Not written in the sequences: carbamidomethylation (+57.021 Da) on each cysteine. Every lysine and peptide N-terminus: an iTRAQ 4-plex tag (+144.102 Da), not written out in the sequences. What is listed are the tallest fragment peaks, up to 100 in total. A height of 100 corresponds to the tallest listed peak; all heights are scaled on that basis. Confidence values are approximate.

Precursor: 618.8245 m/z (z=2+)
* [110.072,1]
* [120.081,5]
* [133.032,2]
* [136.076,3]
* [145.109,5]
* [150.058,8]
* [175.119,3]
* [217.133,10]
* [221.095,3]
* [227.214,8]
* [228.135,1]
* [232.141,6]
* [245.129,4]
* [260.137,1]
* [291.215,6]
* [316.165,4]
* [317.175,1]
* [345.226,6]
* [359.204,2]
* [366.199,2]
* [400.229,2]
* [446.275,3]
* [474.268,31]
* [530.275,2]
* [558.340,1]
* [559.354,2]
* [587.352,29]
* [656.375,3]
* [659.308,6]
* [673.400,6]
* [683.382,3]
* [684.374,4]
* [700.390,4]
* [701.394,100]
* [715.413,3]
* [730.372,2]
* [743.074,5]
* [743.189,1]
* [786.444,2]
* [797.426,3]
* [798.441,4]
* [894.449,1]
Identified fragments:
b5	701.39
b3	474.27
b4	587.35
internal-PF-CO	217.13
y1	150.06
b2	345.23
b1	232.14
a5	673.40
imm F	120.08
cleaved tag	145.11
internal-PFA	316.17
internal-PF	245.13
b5-NH3	684.37
b6	798.44
a3	446.28
y2	221.10
b5-H2O	683.38
a4	559.35
internal-LN	228.14
Candidate: SLELNPFAAM
ID confidence: 0.99
PTMs: only the fixed ones; Elemental formula: C53[13C]3H89N12[15N]O16S; Precursor mass error: +0.2 ppm; Share of listed intensity explained: 78%; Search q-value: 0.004; Organism: Neisseria gonorrhoeae; Cleavage: one end was not made by the enzyme

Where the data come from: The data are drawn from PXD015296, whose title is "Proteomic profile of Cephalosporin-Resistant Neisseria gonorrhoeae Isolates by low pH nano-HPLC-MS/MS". The sample analysed here came from Neisseria gonorrhoeae. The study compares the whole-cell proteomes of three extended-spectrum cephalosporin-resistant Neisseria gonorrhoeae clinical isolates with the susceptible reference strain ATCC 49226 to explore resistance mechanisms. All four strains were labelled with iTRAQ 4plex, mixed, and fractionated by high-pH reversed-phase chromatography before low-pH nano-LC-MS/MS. Enzyme used for proteolysis: trypsin. The data come from Q Exactive.